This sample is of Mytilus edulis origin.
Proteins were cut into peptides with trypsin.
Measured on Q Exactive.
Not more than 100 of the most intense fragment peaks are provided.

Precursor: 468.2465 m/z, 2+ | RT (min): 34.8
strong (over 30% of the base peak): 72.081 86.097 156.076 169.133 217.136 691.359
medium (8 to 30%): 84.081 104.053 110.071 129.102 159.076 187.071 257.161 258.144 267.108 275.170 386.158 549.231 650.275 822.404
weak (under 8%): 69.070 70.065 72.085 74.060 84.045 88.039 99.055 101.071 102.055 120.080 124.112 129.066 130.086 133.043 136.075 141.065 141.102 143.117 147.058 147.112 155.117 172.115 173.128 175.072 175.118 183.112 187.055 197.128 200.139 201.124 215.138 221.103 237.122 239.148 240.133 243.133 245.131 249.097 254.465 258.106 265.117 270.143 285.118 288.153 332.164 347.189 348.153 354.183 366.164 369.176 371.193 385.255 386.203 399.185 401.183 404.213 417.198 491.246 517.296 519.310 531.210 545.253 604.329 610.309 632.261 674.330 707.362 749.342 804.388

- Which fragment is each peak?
  147.112 (y1 +K), 275.170 (y2 +Q), 404.213 (y3 +E), 517.296 (y4 +L), 604.329 (y5 +S), 691.359 (y6 +S), 822.404 (y7 +M), 245.131 (b2 +IM), 332.164 (b3 +S), 129.102 (y1-H2O), 130.086 (y1-NH3), 257.161 (y2-H2O), 258.144 (y2-NH3), 386.203 (y3-H2O), 674.330 (y6-NH3), 804.388 (y7-H2O), 401.183 (b4-H2O), 217.136 (a2), 270.143 (SSL-H2O internal), 288.153 (SSL internal), 371.193 (LEQ internal), 417.198 (SSLE internal), 84.045 (imm. E-H2O), 84.081 (imm. K-NH3), 86.097 (imm. L/I), 101.071 (imm. Q), 102.055 (imm. E), 104.053 (imm. M)

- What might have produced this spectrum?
  IMSSLEQK, probability 99%

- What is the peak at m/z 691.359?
  It is y6 at m/z 691.359: the last 6 residues (SSLEQK), charge 1+.

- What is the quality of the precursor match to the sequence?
  From the calculated m/z, 468.2470, an error of -1.0 ppm follows.